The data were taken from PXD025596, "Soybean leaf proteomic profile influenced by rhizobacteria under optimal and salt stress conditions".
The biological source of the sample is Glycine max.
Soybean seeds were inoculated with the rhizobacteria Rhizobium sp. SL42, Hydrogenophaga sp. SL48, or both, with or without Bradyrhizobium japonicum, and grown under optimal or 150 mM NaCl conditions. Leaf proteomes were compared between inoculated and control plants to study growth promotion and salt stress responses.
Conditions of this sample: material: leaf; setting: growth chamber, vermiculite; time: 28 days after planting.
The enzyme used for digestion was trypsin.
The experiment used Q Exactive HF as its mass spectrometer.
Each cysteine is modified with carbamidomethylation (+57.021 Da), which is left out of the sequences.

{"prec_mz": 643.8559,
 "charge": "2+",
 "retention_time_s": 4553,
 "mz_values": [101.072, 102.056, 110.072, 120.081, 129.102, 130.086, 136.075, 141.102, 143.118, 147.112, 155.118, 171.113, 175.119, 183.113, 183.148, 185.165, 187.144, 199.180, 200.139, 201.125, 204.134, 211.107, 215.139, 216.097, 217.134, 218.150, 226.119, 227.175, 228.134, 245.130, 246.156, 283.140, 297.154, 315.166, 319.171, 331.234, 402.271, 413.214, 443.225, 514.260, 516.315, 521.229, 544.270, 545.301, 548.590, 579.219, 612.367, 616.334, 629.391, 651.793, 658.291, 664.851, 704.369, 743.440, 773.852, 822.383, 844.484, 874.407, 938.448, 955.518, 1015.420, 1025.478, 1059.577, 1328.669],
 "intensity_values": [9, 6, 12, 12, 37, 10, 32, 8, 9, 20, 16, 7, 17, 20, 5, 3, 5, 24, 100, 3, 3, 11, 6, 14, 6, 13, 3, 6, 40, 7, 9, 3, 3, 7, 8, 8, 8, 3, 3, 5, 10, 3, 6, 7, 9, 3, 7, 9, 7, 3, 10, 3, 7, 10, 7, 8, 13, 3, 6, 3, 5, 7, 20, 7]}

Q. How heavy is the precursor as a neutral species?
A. Mass (neutral) 1285.697 Da, computed as (m/z − 1.00728) × 2.

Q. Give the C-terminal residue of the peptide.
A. K, lysine.

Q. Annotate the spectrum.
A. 147.112 y1 +K; 218.150 y2 +A; 331.234 y3 +L; 402.271 y4 +A; 516.315 y5 +N; 743.440 y7 +NL; 844.484 y8 +T; 1059.577 y10 +SQ; 228.134 b2 +NL; 315.166 b3 +S; 443.225 b4 +Q; 544.270 b5 +T; 129.102 y1-H2O; 130.086 y1-NH3; 201.125 y2-NH3; 612.367 y6-NH3; 955.518 y9-NH3; 211.107 b2-NH3; 297.154 b3-H2O; 200.139 a2; 216.097 int. SQ; 413.214 int. NLNA; 101.072 Q immonium

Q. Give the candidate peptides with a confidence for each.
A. NLSQTNLNALAK (prob. 99%)

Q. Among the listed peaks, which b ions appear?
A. b2, b3, b4 and b5.

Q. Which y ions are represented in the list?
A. y1, y2, y3, y4, y5, y7, y8 and y10.

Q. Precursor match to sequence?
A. Theory gives m/z 643.8568; the error is then -1.4 ppm.

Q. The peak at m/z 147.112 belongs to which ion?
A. The ion at m/z 147.112 is y1, corresponding to the last residue (K), charge 1+.